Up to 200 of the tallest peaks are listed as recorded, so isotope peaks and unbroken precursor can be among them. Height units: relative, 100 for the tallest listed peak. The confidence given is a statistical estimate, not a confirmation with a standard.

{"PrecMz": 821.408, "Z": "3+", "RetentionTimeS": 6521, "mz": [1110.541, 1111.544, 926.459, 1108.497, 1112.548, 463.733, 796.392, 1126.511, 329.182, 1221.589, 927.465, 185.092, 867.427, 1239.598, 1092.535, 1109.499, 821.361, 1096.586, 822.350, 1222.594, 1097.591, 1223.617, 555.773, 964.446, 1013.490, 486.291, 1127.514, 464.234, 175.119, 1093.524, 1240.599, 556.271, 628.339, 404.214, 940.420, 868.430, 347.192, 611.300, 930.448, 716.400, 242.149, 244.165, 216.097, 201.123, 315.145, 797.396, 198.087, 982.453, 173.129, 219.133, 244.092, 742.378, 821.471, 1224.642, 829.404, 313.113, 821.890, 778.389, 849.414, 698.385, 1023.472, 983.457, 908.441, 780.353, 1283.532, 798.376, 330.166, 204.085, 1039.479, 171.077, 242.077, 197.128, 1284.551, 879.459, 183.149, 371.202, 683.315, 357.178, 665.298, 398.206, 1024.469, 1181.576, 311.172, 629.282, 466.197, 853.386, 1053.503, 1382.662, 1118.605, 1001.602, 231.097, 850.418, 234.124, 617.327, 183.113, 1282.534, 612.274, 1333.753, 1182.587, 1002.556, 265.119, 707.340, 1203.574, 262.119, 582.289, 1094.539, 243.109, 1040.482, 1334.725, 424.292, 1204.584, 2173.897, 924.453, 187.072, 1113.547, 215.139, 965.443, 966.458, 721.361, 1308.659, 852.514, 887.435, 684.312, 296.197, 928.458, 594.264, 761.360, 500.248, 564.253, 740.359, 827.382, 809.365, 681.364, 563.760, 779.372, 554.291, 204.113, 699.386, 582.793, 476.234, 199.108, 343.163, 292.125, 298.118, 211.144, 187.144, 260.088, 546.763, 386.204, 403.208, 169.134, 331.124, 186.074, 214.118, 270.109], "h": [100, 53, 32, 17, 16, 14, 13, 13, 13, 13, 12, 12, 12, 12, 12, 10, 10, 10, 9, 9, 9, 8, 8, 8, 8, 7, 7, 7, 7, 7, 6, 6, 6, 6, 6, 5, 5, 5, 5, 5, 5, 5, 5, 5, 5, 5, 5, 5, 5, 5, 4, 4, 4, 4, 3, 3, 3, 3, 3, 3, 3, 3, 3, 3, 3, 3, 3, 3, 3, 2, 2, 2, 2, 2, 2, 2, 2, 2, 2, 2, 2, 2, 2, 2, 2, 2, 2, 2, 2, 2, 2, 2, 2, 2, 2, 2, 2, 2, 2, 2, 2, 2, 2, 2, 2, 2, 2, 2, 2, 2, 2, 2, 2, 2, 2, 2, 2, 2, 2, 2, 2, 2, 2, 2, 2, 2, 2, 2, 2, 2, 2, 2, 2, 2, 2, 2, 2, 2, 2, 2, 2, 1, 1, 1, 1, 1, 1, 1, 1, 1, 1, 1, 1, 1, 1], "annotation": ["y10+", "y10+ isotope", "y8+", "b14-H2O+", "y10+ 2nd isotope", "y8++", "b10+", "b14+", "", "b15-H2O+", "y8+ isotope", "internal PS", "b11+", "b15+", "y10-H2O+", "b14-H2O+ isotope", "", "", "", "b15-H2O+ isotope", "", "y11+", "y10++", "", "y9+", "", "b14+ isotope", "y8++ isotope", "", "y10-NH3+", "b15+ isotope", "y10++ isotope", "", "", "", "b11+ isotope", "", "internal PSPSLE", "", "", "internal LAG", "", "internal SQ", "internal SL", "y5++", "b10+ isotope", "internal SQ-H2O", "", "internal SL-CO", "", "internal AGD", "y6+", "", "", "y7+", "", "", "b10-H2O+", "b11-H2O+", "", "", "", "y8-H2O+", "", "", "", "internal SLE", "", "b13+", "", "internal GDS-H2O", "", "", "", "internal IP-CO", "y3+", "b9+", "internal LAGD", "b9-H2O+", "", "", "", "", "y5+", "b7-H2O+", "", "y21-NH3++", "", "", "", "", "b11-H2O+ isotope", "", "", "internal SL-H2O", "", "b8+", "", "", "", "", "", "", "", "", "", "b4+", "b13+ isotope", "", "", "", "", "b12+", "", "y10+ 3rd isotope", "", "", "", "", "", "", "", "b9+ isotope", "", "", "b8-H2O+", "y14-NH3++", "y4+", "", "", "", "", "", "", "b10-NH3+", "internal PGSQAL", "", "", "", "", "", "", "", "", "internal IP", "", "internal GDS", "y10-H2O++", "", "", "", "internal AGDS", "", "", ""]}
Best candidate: AGGGPGSQALAGDSLIPSPSLEESHK
Reliability: 99%
Could also be: nothing close
Formula: C104H168N30O39
Calculated mass: 2461.2085 Da
Species: Mus musculus
Measured neutral mass: 2461.202 Da

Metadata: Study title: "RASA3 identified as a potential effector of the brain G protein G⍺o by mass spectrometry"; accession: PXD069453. Species of origin: Mus musculus. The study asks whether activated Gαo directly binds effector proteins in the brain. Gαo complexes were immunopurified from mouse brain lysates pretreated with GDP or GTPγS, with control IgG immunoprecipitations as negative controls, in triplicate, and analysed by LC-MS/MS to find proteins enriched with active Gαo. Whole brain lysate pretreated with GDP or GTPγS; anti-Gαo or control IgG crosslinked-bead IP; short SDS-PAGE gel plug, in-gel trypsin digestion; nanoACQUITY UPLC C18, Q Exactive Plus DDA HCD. Sample conditions: material: whole brain lysate immunoprecipitate; treatment: anti-Gαo IP, GTPγS; dose: 100 µM nucleotide; extract: gel plug in-gel tryptic digest. Proteins were subjected to digestion with trypsin. Note that the instrument was Q Exactive Plus.